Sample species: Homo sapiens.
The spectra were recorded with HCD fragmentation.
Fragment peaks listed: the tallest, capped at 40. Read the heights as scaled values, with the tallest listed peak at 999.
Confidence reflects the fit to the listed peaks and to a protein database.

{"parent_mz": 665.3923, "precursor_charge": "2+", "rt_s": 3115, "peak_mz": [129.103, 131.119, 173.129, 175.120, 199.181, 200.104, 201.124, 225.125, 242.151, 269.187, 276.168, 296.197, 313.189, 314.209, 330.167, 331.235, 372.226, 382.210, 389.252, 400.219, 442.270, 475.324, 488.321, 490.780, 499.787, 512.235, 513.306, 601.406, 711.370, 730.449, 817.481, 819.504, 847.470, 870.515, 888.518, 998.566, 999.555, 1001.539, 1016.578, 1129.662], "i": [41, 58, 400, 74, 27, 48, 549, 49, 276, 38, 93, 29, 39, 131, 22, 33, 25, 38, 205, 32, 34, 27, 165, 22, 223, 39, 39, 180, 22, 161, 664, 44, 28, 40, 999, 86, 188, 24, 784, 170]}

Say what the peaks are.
[(175.12, "y1 +R"), (276.17, "y2 +T"), (389.25, "y3 +L"), (488.32, "y4 +V"), (601.41, "y5 +L"), (730.45, "y6 +E"), (817.48, "y7 +S"), (888.52, "y8 +A"), (1016.58, "y9 +Q"), (1129.66, "y10 +I"), (201.12, "b2 +SL"), (314.21, "b3 +I"), (442.27, "b4 +Q"), (513.31, "b5 +A"), (372.23, "y3-NH3"), (870.52, "y8-H2O"), (998.57, "y9-H2O"), (999.56, "y9-NH3"), (499.79, "y9-H2O^2"), (296.20, "b3-H2O"), (711.37, "b7-H2O"), (173.13, "a2"), (200.10, "QA internal"), (242.15, "IQ internal"), (313.19, "IQA internal"), (330.17, "SEL internal"), (400.22, "IQAS internal")]

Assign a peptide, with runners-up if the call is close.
{"SLIQASELVLTR": "99%"}

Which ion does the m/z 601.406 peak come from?
m/z 601.406 is y5: the last 5 residues (LVLTR), charge 1+.

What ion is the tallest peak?
The ion y8 accounts for m/z 888.518: the last 8 residues (ASELVLTR), charge 1+.

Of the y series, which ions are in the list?
y1, y2, y3, y4, y5, y6, y7, y8, y9 and y10.

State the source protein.
KICSTOR complex protein kaptin (KPTN, Q9Y664), residues 396 to 407.